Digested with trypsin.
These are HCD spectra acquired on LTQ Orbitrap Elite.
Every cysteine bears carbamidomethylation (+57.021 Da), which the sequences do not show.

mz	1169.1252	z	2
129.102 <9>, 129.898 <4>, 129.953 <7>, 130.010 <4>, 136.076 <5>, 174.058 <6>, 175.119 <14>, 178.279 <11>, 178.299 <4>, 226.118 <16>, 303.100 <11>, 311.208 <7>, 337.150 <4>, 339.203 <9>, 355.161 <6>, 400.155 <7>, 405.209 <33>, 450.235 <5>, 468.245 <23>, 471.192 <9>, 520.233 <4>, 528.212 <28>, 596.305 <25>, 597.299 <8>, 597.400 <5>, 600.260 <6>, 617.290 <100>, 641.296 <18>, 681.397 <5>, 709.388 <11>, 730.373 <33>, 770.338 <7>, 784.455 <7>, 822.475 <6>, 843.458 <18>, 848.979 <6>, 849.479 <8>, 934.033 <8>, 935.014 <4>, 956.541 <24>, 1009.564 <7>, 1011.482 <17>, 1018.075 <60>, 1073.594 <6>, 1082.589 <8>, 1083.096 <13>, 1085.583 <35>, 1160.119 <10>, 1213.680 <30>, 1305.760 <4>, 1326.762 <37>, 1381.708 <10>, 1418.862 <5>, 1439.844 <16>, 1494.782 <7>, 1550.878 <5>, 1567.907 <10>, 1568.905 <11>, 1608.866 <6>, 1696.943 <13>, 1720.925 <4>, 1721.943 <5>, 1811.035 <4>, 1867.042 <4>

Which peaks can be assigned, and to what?
175.119: y1 +R | 405.209: y3 +TE | 520.233: y4 +D | 617.290: y5 +P | 730.373: y6 +L | 843.458: y7 +L | 956.541: y8 +L | 1085.583: y9 +E | 1213.680: y10 +K | 1326.762: y11 +L | 1439.844: y12 +I | 1567.907: y13 +Q | 784.455: y13^2 | 1696.943: y14 +E | 848.979: y14^2 | 1867.042: y16 +GL | 934.033: y16^2 | 1018.075: y18^2 +PA | 1082.589: y19^2 +E | 174.058: b1 +[+42.0106]-M | 303.100: b2 +E | 400.155: b3 +P | 471.192: b4 +A | 528.212: b5 +G | 641.296: b6 +L | 770.338: b7 +E | 1011.482: b9 +QI | 1381.708: b12 +LKE | 1494.782: b13 +L | 600.260: y5-17 | 1550.878: y13-17 | 1009.564: y18-17^2 | 1073.594: y19-18^2 | 1160.119: prec-18^2 | 226.118: internal-PAG | 339.203: internal-PAGL | 355.161: internal-EPAG | 468.245: internal-PAGLE | 596.305: internal-PAGLEQ | 849.479: y14^2 isotope | 1083.096: y19^2 isotope | 1568.905: y13 isotope

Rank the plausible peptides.
[+42.0106]-MEPAGLEQILKELLLPDTER [high, 99%]